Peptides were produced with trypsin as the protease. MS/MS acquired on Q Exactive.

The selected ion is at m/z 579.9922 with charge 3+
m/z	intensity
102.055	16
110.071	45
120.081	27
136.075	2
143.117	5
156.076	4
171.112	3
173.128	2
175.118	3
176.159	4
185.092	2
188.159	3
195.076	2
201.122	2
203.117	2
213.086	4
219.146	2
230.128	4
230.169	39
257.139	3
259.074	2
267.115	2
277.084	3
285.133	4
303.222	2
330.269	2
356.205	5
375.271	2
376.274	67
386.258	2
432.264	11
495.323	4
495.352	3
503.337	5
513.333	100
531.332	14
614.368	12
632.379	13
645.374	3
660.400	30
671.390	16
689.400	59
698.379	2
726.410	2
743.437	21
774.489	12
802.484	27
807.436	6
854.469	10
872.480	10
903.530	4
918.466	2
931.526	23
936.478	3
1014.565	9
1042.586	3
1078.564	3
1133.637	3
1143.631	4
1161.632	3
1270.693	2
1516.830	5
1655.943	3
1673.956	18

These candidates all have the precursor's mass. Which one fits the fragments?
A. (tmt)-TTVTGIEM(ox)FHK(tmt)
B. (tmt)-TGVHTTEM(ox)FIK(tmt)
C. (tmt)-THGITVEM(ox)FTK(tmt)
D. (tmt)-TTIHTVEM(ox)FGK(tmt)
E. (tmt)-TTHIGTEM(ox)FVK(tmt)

Choice A ((tmt)-TTVTGIEM(ox)FHK(tmt)).

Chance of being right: 99%
Peaks accounted for: 513.333 = y2; 376.274 = y1; 689.400 = b5; 110.071 = imm(H); 230.169 = intact tag; 660.400 = y3; 120.081 = imm(F); 802.484 = b6; 931.526 = b7; 743.437 = y4-CH4SO; 671.390 = b5-H2O; 102.055 = imm(E); 531.332 = b3; 632.379 = b4; 774.489 = a6; 614.368 = b4-H2O; 432.264 = b2; 872.480 = y5-CH4SO; 1014.565 = b8-CH4SO; 807.436 = y4; 143.117 = internal GI-CO; 503.337 = a3; 1143.631 = y8-CH4SO; 495.323 = y2-H2O; 285.133 = internal FH; 903.530 = a7; 1042.586 = y7-CH4SO; 277.084 = internal EM(ox); 936.478 = y5; 1078.564 = b8; 257.139 = internal FH-CO; 1161.632 = b9-CH4SO; 171.112 = internal GI; 173.128 = internal TV-CO; 918.466 = y5-H2O; 303.222 = a1; 201.122 = internal TV; 259.074 = internal EM(ox)-H2O